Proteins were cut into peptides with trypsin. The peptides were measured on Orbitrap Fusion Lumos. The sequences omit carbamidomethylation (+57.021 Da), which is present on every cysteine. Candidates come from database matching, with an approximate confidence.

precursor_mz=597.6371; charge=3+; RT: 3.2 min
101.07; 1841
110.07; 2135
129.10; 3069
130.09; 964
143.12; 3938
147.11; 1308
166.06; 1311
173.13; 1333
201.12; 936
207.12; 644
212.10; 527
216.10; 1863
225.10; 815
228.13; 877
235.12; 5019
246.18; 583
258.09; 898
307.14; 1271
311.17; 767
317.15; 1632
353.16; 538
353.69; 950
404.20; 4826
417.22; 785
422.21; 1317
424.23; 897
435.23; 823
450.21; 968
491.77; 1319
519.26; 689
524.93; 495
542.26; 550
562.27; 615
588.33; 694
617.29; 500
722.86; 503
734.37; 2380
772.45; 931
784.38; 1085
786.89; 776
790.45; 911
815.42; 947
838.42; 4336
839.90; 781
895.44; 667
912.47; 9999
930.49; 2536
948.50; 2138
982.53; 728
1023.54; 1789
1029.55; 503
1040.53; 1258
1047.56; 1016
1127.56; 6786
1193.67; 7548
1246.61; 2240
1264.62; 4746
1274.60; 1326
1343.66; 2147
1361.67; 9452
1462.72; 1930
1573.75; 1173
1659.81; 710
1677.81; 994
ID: LSQTPHSQPPRPGTCK
Reliability: near certain, 99%
Other contenders: -
Calculated monoisotopic mass: 1789.8894 Da | Error: +0.1 ppm | Intensity explained: 59% | Bond coverage: 12 of 15 | Order not fixed by the main ion series: P10-R11, P12-T14
Assigned peaks:
101.07; 1841 immonium Q
110.07; 2135 immonium H
129.10; 3069 y1-H2O
130.09; 964 y1-NH3
143.12; 3938 unassigned
147.11; 1308 y1
166.06; 1311 unassigned
173.13; 1333 a2
201.12; 936 b2
207.12; 644 PH-CO internal
212.10; 527 unassigned
216.10; 1863 SQ internal
225.10; 815 HS internal
228.13; 877 unassigned
235.12; 5019 PH internal
246.18; 583 unassigned
258.09; 898 unassigned
307.14; 1271 y2
311.17; 767 b3-H2O
317.15; 1632 unassigned
353.16; 538 HSQ internal
353.69; 950 unassigned
404.20; 4826 unassigned
417.22; 785 unassigned
422.21; 1317 unassigned
424.23; 897 unassigned
435.23; 823 unassigned
450.21; 968 PHSQ internal
491.77; 1319 unassigned
519.26; 689 unassigned
524.93; 495 unassigned
542.26; 550 unassigned
562.27; 615 y5
588.33; 694 unassigned
617.29; 500 unassigned
722.86; 503 y13-H2O++
734.37; 2380 b14-NH3++
772.45; 931 unassigned
784.38; 1085 unassigned
786.89; 776 y14-H2O++
790.45; 911 unassigned
815.42; 947 y7
838.42; 4336 unassigned
839.90; 781 unassigned
895.44; 667 y8-NH3
912.47; 9999 y8
930.49; 2536 unassigned
948.50; 2138 unassigned
982.53; 728 unassigned
1023.54; 1789 unassigned
1029.55; 503 unassigned
1040.53; 1258 y9
1047.56; 1016 unassigned
1127.56; 6786 y10
1193.67; 7548 unassigned
1246.61; 2240 y11-H2O
1264.62; 4746 y11
1274.60; 1326 unassigned
1343.66; 2147 y12-H2O
1361.67; 9452 y12
1462.72; 1930 y13
1573.75; 1173 y14-NH3
1659.81; 710 y15-H2O
1677.81; 994 y15